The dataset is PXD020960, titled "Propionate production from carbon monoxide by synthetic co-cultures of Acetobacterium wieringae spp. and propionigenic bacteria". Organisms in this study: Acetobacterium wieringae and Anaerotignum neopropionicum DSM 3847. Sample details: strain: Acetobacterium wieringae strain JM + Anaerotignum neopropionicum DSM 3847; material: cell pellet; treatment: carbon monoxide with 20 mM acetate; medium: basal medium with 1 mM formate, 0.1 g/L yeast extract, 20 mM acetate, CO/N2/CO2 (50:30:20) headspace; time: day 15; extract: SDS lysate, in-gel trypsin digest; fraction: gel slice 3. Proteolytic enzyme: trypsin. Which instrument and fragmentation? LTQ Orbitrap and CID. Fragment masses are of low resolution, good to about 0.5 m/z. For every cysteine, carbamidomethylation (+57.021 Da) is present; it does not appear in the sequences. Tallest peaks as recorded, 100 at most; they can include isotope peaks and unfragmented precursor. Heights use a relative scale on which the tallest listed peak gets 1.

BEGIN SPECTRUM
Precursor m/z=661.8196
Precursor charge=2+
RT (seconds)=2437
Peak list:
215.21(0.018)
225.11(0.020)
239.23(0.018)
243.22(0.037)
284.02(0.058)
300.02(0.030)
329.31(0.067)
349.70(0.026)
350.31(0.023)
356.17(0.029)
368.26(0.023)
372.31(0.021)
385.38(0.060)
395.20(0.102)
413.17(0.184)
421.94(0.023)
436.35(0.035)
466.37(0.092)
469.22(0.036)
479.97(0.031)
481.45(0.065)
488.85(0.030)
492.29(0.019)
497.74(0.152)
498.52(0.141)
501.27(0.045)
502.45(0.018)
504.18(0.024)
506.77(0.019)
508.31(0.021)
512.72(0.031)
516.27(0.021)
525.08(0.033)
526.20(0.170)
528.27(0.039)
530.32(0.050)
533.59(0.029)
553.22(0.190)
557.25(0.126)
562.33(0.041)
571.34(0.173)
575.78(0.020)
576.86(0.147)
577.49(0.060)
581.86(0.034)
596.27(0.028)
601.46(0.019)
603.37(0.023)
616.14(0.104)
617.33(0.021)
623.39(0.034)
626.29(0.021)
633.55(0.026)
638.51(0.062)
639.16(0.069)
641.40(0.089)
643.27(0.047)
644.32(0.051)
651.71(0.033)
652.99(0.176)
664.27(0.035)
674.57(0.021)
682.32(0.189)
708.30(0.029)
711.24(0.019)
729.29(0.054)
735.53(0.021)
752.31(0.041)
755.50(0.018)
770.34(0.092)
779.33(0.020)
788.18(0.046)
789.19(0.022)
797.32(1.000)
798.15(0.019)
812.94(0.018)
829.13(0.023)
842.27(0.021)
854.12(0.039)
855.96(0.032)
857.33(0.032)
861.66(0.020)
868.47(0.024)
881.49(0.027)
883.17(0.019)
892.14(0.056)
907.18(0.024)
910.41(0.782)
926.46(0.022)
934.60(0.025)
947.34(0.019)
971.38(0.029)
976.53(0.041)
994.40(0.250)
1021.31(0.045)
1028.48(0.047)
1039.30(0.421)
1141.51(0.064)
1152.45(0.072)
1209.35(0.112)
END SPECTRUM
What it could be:
1. LGLEIDESHFY (confidence 0.99)
Modified residues: none
Formula: C61H87N13O20
Monoisotopic mass: 1321.6190 Da
Precursor error: +4.2 ppm
Intensity explained: 65%
Cleavage: one end was not made by the enzyme
Peak identities: y6 at 797.32 | y7 at 910.41 | y8 at 1039.30 | b9 at 994.40 | y4 at 553.22 | y5 at 682.32 | b4 at 413.17 | parent-H2O++ at 652.99 | b10++ at 571.34 | b5 at 526.20 | b9++ at 497.74 | y9++ at 576.86 | y10 at 1209.35 | b4-H2O at 395.20 | b7 at 770.34 | y3 at 466.37 | b6 at 641.40 | y9 at 1152.45 | b10 at 1141.51 | b3 at 284.02 | y8-H2O at 1021.31 | b7-H2O at 752.31 | b9-H2O at 976.53 | y5-H2O at 664.27 | b6-H2O at 623.39 | b8 at 857.33 | b5-H2O at 508.31 | y6 isotope at 798.15